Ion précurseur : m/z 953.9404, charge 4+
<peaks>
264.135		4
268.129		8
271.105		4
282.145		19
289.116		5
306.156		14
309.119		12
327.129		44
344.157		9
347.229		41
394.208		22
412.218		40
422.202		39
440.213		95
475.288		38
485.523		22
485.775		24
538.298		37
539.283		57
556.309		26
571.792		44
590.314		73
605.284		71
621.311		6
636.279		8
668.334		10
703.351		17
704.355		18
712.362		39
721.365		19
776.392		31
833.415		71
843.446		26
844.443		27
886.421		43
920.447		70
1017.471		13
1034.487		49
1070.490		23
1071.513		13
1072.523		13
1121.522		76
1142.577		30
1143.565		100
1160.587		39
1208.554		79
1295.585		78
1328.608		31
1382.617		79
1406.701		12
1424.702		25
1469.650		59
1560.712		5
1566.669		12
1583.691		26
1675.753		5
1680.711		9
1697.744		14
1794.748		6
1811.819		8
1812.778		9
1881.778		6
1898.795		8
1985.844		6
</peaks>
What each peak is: 347.23 -> y3, 475.29 -> y4, 590.31 -> y5, 776.39 -> y6, 833.42 -> y7, 920.45 -> y8, 1034.49 -> y9, 1121.52 -> y10, 1208.55 -> y11, 1295.59 -> y12, 1382.62 -> y13, 1469.65 -> y14, 1583.69 -> y15, 1697.74 -> y16, 1898.80 -> y18, 1985.84 -> y19, 344.16 -> b3, 556.31 -> b5, 1160.59 -> b11, 721.37 -> b14++, 1017.47 -> y9-NH3, 1566.67 -> y15-NH3, 1680.71 -> y16-NH3, 1794.75 -> y17-NH3, 1881.78 -> y18-NH3, 327.13 -> b3-NH3, 440.21 -> b4-NH3, 538.30 -> b5-H2O, 539.28 -> b5-NH3, 843.45 -> b8-H2O, 1072.52 -> b10-NH3, 1142.58 -> b11-H2O, 1143.57 -> b11-NH3, 571.79 -> b11-H2O++, 1424.70 -> b14-NH3, 712.36 -> b14-H2O++, 264.14 -> internal-PPS-H2O, 271.11 -> internal-SSN-H2O, 282.15 -> internal-PPS, 289.12 -> internal-SSN, 306.16 -> internal-PAH, 605.28 -> internal-PAHPMA, 844.44 -> b8-H2O iso1
Candidate: QQSLVPAHPMAPPSPSTTSSNNNSSSSSNSGWDQLSK (very high, 99%)
Elemental formula: C157H246N48O61S
Error: -0.5 ppm
Matched intensity: 81%
Bond coverage: 20 of 36
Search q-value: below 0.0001
Residues whose order the peaks leave open: Q1-S3, L4-V5, P6-A11, P12-S14, P15-T18, S20-N21, L35-K37

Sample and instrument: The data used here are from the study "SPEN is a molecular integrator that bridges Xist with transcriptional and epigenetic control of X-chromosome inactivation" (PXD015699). Sample: Mus musculus. Conditions of this sample: material: nuclear extract; extract: GFP-trap immunoprecipitate. Proteins were proteolysed with trypsin. Run on Q Exactive HF-X, fragmented with HCD.